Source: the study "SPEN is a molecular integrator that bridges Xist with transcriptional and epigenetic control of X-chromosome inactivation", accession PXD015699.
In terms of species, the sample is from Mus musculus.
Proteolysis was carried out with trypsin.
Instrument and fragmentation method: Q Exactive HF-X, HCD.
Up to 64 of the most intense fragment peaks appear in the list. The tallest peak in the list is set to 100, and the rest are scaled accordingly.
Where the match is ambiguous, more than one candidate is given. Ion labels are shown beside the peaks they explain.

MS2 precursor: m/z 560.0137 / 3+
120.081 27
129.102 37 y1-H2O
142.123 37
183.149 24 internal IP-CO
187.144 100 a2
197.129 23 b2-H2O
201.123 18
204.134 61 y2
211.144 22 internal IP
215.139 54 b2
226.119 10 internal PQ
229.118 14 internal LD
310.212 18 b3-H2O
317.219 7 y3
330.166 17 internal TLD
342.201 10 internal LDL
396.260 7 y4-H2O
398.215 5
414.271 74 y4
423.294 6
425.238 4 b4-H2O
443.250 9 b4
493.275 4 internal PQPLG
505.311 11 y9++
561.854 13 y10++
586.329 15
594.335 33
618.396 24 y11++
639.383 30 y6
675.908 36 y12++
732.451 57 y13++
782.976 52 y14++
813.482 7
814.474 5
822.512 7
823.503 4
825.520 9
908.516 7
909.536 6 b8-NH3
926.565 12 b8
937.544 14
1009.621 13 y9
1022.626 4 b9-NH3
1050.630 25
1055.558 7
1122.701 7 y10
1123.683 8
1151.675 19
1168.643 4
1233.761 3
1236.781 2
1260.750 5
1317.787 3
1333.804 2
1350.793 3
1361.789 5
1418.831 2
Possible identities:
  ITLDLLTRIPQPLGK | 99%
Calculated mass: 1677.0189 Da | Precursor error: +0.2 ppm | Cleavages seen: 11 of 14 | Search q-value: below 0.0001 | Protein's organism: Mus musculus | Residues whose order the peaks leave open: T7-R8, P10-Q11, G14-K15
Looks chimeric with: ISPLVLFSNLPVNHK/3 at m/z 559.99, with b2 201.12 | y3 398.22 | y5 594.34 | y9 1055.56 | y10 1168.64